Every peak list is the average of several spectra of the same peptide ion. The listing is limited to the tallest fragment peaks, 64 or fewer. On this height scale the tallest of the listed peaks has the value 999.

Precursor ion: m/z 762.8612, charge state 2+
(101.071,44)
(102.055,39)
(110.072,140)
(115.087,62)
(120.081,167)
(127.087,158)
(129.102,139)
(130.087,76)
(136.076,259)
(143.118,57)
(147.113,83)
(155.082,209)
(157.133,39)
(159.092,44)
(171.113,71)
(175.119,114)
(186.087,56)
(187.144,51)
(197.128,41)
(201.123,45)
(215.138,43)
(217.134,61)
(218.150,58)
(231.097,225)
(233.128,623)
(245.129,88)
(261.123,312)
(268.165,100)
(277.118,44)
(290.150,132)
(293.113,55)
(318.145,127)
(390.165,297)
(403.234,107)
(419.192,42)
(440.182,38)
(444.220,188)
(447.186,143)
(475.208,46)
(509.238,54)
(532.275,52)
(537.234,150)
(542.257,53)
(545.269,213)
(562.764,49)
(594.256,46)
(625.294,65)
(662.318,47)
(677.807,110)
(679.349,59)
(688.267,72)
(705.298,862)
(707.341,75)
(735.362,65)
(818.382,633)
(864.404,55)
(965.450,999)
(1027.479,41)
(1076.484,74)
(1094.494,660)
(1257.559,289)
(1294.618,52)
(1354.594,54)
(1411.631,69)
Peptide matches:
  LGPYEFIC[Carbamidomethyl]TGRPD [99%]
PTMs: carbamidomethylation on C8; Elemental formula: C68H101N17O21S; Calculated mass: 1523.7079 Da; Explained intensity: 79%; Bonds covered: 10 of 12; Residues whose order the peaks leave open: G10-R11, P12-D13
Ions assigned: 231.097 y2 | 444.220 y4 | 545.269 y5 | 705.298 y6 | 818.382 y7 | 965.450 y8 | 1094.494 y9 | 1257.559 y10 | 677.807 y11^2+ | 1411.631 y12 | 171.113 b2 | 268.165 b3 | 707.341 b6 | 1294.618 b11 | 688.267 y6-NH3 | 1076.484 y9-H2O | 542.257 b5-H2O | 143.118 a2 | 679.349 a6 | 127.087 int GP-CO | 155.082 int GP | 233.128 int PY-CO | 261.123 int PY | 277.118 int EF | 293.113 int YE | 318.145 int GPY | 390.165 int PYE | 440.182 int YEF | 447.186 int GPYE | 475.208 int C[Carbamidomethyl]TGR | 537.234 int PYEF | 102.055 imm E | 120.081 imm F | 136.076 imm Y

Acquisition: The material is from Escherichia coli. MS/MS fragmentation: HCD.